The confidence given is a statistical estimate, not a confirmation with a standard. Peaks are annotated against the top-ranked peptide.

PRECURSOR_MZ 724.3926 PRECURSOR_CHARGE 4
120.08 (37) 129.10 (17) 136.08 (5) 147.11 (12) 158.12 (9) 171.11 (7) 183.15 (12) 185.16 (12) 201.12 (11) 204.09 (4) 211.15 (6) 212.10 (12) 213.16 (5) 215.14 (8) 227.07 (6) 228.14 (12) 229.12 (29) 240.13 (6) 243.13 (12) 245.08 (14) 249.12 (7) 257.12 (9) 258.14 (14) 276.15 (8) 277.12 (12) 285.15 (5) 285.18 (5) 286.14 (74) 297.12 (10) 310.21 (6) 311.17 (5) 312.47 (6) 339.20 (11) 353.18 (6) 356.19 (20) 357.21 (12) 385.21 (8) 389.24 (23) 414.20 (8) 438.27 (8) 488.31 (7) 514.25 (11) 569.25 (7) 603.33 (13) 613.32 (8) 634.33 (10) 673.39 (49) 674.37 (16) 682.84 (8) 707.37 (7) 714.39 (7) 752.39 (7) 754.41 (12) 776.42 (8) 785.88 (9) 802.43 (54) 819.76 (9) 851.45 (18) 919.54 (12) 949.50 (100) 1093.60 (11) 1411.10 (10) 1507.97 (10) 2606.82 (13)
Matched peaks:
* 147.11 = y1+
* 276.15 = y2+
* 389.24 = y3+
* 488.31 = y4+
* 673.39 = y6+
* 802.43 = y7+
* 949.50 = y8+
* 286.14 = b3+
* 385.21 = b4+
* 514.25 = b5+
* 613.32 = b6+
* 634.33 = b12++
* 129.10 = y1-H2O+
* 258.14 = a3+
* 357.21 = a4+
* 183.15 = internal-PI-CO
* 185.16 = internal-LV-CO
* 201.12 = internal-DL-CO
* 211.15 = internal-PI
* 212.10 = internal-PN
* 213.16 = internal-LV
* 215.14 = internal-IE-CO
* 228.14 = internal-VQ
* 229.12 = internal-DL
* 243.13 = internal-IE
* 249.12 = internal-FE-CO
* 257.12 = internal-QQ
* 277.12 = internal-FE
* 310.21 = internal-PIV
* 356.19 = internal-VQQ
* 414.20 = internal-EGQV
* 438.27 = internal-PIVQ
Best candidate: GDLVEVIKDSPNPIVQQLFEGQVIEK
Certainty: very likely, 90%
Modifications: none
Share of listed intensity explained: 65%
Cleavages seen: 12 of 25
Source protein: Myosin-A (MyoA, Q8IDR3)
Location: 607-632
Species: Plasmodium falciparum
Neutral mass: 2893.541 Da

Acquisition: The sample analysed here came from Plasmodium falciparum 3D7. Sample conditions: strain: 3D7; material: schizont-stage parasites (saponin-lysed infected erythrocytes); treatment: vehicle (DMSO); time: 11 hours labelling, 34 to 45 hours post-invasion; medium: RPMI 1640 with Albumax II; extract: YnMyr-labelled proteins, neutravidin enriched. Digestion was done with trypsin. Note that the instrument was Q Exactive.